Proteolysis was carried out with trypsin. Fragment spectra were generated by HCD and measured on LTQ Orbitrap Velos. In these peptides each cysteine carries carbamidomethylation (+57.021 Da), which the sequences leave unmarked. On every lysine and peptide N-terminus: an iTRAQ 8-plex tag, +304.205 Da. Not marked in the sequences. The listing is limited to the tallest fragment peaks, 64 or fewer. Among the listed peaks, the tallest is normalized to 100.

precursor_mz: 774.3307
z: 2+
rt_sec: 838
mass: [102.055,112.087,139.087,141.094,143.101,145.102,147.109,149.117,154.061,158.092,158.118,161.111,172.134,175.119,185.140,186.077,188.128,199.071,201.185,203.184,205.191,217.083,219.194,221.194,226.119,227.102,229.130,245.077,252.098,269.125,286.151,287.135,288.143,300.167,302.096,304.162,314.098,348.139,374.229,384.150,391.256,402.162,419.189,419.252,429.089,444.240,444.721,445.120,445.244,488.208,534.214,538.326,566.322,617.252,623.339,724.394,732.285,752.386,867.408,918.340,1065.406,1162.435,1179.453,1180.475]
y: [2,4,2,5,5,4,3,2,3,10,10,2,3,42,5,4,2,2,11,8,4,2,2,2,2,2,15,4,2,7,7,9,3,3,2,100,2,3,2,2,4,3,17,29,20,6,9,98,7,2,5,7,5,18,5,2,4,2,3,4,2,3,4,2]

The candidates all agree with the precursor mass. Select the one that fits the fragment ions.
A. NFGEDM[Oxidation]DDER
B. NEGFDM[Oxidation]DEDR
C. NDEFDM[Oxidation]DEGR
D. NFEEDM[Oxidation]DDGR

A

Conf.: 0.99
Peak annotations:
y2	304.162
y1	175.119
b1	419.252
y5-CH4SO	617.252
y3	419.189
y1-NH3	158.092
y2-NH3	287.135
a2	538.326
y2-H2O	286.151
y4	534.214
b2	566.322
b3	623.339
y8-CH4SO	918.340
R-NH3 immonium	112.087
a1	391.256
internal ED	245.077
y6-CH4SO	732.285
b5	867.408
y2-NH3 M+1	288.143
y3-NH3	402.162
internal ED-CO	217.083
internal GED	302.096
a4	724.394
b4	752.386
y9-CH4SO	1065.406
E immonium	102.055